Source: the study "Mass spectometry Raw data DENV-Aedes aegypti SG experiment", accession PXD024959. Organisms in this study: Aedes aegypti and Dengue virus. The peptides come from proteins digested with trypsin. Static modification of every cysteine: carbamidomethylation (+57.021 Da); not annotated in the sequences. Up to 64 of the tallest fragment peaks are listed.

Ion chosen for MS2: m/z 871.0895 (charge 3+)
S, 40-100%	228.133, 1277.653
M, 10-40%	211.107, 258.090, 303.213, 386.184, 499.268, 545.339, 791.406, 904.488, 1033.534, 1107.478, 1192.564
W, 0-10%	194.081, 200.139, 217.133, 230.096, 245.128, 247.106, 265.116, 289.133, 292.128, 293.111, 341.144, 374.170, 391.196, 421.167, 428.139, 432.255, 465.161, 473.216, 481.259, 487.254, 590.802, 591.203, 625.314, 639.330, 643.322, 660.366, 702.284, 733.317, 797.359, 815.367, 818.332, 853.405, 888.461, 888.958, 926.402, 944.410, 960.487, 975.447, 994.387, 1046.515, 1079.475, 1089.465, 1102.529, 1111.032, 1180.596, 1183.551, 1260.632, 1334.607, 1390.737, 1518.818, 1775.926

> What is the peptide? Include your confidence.
  VQYEGDGSPCKIPFEIMDLEKR, probability 99%

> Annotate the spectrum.
a2 = 200.139, b2-NH3 = 211.107, internal PF-CO = 217.133, b2 = 228.133, internal PC-CO = 230.096, internal PF = 245.128, internal PC = 258.090, internal YE-CO = 265.116, internal CK = 289.133, internal QY = 292.128, internal YE = 293.111, y2 = 303.213, b3-NH3 = 374.170, internal PCK = 386.184, b3 = 391.196, y3 = 432.255, internal YEGD = 465.161, internal SPCK = 473.216, internal IPFE = 487.254, internal PCKI = 499.268, y4 = 545.339, y9++ = 590.802, y10++ = 639.330, y5 = 660.366, internal PFEIMD = 733.317, y6 = 791.406, b8-H2O = 818.332, y14++ = 888.461, y14++ iso1 = 888.958, y7 = 904.488, y16++ = 960.487, y8 = 1033.534, y18++ = 1046.515, y19++ = 1111.032, y9 = 1180.596, y20-H2O++ = 1183.551, y20++ = 1192.564, y10-NH3 = 1260.632, y10 = 1277.653, b12 = 1334.607, y11 = 1390.737, y12 = 1518.818, y14 = 1775.926

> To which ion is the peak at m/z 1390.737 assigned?
The signal at m/z 1390.737 corresponds to y11, namely the last 11 residues (IPFEIMDLEKR), charge 1+.

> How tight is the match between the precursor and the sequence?
Calculated m/z: 871.0892; error: +0.3 ppm.

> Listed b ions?
b2, b3 and b12.